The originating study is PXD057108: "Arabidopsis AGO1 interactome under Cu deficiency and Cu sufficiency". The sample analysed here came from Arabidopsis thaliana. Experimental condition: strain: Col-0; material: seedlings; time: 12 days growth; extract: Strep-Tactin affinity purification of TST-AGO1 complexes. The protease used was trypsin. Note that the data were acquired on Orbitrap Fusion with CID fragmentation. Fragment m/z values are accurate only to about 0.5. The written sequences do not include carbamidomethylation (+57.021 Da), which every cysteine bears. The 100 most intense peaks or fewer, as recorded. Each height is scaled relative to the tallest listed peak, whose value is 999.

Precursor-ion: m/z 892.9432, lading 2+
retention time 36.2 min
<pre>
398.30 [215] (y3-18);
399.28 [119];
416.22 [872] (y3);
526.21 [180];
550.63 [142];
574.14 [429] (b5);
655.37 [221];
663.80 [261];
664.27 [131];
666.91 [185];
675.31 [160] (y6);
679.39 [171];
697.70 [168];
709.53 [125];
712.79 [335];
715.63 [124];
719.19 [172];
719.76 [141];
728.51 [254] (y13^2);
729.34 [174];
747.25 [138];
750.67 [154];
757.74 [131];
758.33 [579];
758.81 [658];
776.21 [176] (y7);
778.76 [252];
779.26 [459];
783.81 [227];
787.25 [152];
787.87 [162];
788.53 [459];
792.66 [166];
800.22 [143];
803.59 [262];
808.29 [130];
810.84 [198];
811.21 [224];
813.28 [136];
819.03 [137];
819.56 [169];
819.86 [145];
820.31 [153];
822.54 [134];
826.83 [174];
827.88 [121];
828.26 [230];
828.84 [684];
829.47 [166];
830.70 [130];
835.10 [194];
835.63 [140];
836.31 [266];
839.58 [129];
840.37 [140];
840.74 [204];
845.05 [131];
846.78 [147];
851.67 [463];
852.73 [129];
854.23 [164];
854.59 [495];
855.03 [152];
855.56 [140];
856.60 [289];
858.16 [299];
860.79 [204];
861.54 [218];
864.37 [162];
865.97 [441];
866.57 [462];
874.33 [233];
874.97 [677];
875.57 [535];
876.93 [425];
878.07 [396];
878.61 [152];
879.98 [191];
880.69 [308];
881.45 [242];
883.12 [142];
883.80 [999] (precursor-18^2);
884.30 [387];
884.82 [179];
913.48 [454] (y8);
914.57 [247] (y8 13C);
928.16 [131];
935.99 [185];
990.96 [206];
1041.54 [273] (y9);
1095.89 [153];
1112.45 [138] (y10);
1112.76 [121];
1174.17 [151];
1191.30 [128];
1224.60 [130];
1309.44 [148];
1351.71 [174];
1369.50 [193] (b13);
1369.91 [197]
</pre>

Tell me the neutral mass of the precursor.
The value is 1783.872 Da, the product of (m/z − 1.00728) and 2.

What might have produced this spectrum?
- SIEEDVAQHTSGDLRK, 0.99

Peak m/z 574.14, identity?
For m/z 574.14, the assignment is b5: the first 5 residues (SIEED), charge 1+.

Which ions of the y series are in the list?
y3, y6, y7, y8, y9, y10 and y13.

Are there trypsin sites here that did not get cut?
1 altogether: after R15.